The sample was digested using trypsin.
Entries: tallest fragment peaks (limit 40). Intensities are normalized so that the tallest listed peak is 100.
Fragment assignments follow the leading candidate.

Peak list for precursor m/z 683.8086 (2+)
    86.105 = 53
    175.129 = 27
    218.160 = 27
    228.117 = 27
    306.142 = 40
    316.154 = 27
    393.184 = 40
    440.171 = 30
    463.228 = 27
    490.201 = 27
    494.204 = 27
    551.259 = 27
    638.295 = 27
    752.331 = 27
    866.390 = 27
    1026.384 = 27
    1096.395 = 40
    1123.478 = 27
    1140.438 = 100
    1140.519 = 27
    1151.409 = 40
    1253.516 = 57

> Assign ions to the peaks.
y(3) +SMR at 393.184 | y(5) +GT at 551.259 | y(6) +S at 638.295 | y(7) +N at 752.331 | y(8) +N at 866.390 | y(9) +C(cam) at 1026.384 | y(10) +N at 1140.438 | y(11) +L at 1253.516

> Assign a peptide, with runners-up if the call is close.
ILNC(cam)NNSGTSMR, probability 0.99

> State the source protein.
3-phosphoshikimate 1-carboxyvinyltransferase (aroA, Q9ZKF7, Helicobacter pylori), residues 75 to 86.

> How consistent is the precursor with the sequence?
The expected m/z is 683.8137, making the error -7.5 ppm.

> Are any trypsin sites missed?
The peptide contains none.

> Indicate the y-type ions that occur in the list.
y3, y5, y6, y7, y8, y9, y10 and y11.